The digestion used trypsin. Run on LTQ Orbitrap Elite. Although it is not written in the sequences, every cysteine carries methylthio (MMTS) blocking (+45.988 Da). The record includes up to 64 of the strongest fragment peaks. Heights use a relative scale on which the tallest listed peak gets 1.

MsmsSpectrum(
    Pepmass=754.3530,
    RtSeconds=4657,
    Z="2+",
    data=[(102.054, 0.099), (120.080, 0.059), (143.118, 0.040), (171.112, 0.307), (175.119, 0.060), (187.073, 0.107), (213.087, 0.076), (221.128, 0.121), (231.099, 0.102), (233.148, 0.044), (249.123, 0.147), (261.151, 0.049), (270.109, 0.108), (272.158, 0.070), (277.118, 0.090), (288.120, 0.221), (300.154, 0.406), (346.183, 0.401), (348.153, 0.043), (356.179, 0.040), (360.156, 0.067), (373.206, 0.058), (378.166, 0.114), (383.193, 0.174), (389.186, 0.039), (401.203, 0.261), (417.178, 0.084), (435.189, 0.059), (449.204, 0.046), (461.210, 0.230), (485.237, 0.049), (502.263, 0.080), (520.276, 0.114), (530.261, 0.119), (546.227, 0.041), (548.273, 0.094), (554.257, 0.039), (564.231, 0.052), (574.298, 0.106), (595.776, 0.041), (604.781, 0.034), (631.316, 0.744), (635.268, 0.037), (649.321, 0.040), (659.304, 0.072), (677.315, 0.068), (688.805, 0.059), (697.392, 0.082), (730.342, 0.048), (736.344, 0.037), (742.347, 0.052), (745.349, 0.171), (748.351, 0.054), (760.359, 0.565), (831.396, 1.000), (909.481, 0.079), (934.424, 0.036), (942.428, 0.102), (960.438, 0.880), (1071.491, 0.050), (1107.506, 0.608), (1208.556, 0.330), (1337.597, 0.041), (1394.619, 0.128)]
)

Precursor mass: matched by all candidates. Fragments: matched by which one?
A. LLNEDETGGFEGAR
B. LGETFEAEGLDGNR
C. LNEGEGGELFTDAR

Choice B, LGETFEAEGLDGNR. Counting the matched b and y ions gives 2 for A, 20 for B and 2 for C.

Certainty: 99%
Ions assigned:
175.119 → y1
346.183 → y3
461.210 → y4
574.298 → y5
631.316 → y6
760.359 → y7
831.396 → y8
960.438 → y9
1107.506 → y10
554.257 → y10²⁺
1208.556 → y11
604.781 → y11²⁺
1337.597 → y12
1394.619 → y13
171.112 → b2
300.154 → b3
401.203 → b4
548.273 → b5
677.315 → b6
748.351 → b7
742.347 → y7-H2O
942.428 → y9-H2O
595.776 → y11-H2O²⁺
688.805 → y13-H2O²⁺
383.193 → b4-H2O
530.261 → b5-H2O
659.304 → b6-H2O
730.342 → b7-H2O
143.118 → a2
272.158 → a3
373.206 → a4
520.276 → a5
649.321 → a6
745.349 → parent-H2O²⁺
187.073 → int GE
213.087 → int ET-H2O
221.128 → int TF-CO
231.099 → int ET
249.123 → int TF
270.109 → int GET-H2O
277.118 → int FE
288.120 → int GET
348.153 → int FEA
360.156 → int ETF-H2O
378.166 → int ETF
435.189 → int GETF
449.204 → int TFEA
102.054 → imm. E
120.080 → imm. F